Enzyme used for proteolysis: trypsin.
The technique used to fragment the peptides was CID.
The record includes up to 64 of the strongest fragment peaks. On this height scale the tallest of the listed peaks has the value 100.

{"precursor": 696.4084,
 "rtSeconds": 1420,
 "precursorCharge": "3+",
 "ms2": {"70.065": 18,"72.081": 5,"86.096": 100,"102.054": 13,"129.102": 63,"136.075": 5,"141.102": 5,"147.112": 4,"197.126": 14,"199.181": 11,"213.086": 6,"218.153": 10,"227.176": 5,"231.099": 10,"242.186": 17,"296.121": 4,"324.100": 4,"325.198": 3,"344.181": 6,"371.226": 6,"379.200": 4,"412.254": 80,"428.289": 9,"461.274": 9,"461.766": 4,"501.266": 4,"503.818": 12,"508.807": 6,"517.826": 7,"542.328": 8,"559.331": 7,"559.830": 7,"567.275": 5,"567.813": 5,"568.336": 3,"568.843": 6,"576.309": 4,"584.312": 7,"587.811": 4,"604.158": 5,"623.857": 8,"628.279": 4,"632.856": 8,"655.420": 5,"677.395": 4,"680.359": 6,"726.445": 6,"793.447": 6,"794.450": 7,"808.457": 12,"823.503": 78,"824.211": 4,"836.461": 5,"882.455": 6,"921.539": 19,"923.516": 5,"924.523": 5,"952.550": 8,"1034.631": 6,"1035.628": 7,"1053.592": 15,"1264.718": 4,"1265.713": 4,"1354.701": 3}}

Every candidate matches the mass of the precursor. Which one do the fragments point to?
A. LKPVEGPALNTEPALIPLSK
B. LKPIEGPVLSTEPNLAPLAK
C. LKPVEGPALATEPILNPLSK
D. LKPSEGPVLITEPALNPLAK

Answer: D
Totals of matched b and y ions: 3 for A, 14 for B, 3 for C and 19 for D.

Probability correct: 99%
Ion assignments:
147.112 y1 +K
218.153 y2 +A
428.289 y4 +PL
542.328 y5 +N
655.420 y6 +L
726.445 y7 +A
823.503 y8 +P
412.254 y8^2
952.550 y9 +E
1053.592 y10 +T
923.516 y18^2
242.186 b2 +LK
808.457 b8
921.539 b9 +L
461.274 b9^2
1034.631 b10 +I
568.336 b11^2 +T
1264.718 b12 +E
632.856 b12^2
129.102 y1-18
508.807 b10-18^2
559.331 b11-18^2
559.830 b11-17^2
623.857 b12-18^2
197.126 int. PV
199.181 int. LI-28
213.086 int. TE-18
227.176 int. LI
231.099 int. TE
344.181 int. ITE
567.275 int. PSEGPV
70.065 imm. P
72.081 imm. V
86.096 imm. L/I
102.054 imm. E
1035.628 b10+i
1265.713 b12+i